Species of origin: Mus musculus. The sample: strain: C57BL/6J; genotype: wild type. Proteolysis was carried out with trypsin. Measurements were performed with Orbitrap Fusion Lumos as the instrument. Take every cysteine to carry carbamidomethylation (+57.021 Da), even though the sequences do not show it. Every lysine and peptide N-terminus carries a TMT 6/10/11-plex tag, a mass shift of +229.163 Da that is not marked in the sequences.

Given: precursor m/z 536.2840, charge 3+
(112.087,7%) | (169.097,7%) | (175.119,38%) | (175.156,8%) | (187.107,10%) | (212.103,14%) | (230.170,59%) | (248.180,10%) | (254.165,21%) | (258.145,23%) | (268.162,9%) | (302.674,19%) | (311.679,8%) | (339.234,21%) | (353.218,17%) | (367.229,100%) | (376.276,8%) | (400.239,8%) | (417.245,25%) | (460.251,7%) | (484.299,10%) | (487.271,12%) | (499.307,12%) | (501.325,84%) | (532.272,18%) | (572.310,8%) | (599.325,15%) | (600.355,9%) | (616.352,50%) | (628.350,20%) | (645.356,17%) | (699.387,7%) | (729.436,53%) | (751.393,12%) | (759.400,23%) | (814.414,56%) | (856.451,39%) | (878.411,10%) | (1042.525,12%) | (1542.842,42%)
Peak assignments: 112.09 = imm. R-NH3, 175.12 = y1, 230.17 = whole tag, 268.16 = b3++, 302.67 = b4-H2O++, 311.68 = b4++, 339.23 = a1, 367.23 = b1, 417.25 = y3, 532.27 = y4, 645.36 = y5, 751.39 = b5, 759.40 = y6, 856.45 = y7
Interpretation: HPASEPNLDLER
Estimated confidence: 99%
Chemical formula: C66[13C]4H112N19[15N]O23 | Theoretical neutral mass: 1605.8314 Da | Mass error: -0.7 ppm | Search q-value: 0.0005 | Protein's organism: Mus musculus | Neutral mass: 1605.830 Da